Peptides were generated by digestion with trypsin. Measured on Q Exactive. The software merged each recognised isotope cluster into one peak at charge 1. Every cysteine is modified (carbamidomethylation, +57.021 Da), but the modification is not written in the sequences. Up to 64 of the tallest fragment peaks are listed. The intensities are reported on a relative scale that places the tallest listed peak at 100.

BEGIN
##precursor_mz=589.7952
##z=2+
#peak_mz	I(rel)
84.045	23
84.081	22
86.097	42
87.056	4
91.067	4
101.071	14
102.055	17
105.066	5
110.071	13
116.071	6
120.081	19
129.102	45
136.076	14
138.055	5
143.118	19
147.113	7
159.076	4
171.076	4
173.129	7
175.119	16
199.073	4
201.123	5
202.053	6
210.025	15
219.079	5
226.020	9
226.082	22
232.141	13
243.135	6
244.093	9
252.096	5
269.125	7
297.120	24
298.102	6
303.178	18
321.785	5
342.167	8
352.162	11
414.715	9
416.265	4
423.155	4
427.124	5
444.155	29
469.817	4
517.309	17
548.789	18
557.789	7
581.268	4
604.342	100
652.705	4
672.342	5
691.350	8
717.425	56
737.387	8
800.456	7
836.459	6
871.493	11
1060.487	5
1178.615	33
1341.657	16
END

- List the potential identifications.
  ENAM[+15.9949]ISTLAGR (confidence 0.99)

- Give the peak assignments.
  y6 = 604.342 | y7 = 717.425 | immonium L/I = 86.097 | b4-H2O = 444.155 | b3-H2O = 297.120 | immonium E-H2O = 84.045 | b2-H2O = 226.082 | y3 = 303.178 | y5 = 517.309 | a1 = 102.055 | y1 = 175.119 | y2 = 232.141 | b2 = 244.093 | IS-CO internal = 173.129 | b3-NH3 = 298.102 | AM[+15.9949] internal = 219.079 | IS internal = 201.123 | y4 = 416.265 | immonium N = 87.056